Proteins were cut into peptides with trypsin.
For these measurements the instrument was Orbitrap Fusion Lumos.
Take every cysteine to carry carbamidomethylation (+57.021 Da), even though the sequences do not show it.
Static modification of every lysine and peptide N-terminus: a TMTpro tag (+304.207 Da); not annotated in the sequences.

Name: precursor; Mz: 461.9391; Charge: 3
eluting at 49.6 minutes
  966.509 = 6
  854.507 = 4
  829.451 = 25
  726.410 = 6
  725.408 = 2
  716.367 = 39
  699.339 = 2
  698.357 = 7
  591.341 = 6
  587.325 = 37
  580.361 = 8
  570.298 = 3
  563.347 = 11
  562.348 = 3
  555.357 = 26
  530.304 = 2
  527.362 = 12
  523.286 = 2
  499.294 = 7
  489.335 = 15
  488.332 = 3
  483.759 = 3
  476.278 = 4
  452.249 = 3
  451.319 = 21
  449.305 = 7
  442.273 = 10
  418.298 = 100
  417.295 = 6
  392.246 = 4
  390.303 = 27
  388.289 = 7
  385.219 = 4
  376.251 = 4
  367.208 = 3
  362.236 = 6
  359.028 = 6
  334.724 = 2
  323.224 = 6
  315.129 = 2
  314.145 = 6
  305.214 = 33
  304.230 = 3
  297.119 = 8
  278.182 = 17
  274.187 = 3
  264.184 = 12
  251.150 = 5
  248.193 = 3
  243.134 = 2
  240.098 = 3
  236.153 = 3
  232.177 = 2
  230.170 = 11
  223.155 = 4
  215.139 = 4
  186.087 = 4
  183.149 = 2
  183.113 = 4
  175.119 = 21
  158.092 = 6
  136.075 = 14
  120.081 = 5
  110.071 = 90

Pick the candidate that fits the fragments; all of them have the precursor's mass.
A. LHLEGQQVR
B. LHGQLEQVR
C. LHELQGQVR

Choice A, LHLEGQQVR. How many b and y ions match? 13 for A, 8 for B and 9 for C.

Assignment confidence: 0.99
Peak assignments: 110.071 [immonium H], 158.092 [y1-NH3+], 175.119 [y1+], 186.087 [GQ internal], 215.139 [LE-CO internal], 223.155 [HL-CO internal], 243.134 [LE internal], 251.150 [HL internal], 274.187 [y2+], 278.182 [b2++], 297.119 [EGQ-H2O internal], 305.214 [intact tag], 314.145 [GQQ internal], 315.129 [EGQ internal], 334.724 [b3++], 385.219 [y3-NH3+], 390.303 [a1+], 418.298 [b1+], 483.759 [y8++], 527.362 [a2+], 530.304 [y4+], 555.357 [b2+], 570.298 [y5-NH3+], 587.325 [y5+], 698.357 [y6-H2O+], 699.339 [y6-NH3+], 716.367 [y6+], 829.451 [y7+], 854.507 [b5+], 966.509 [y8+]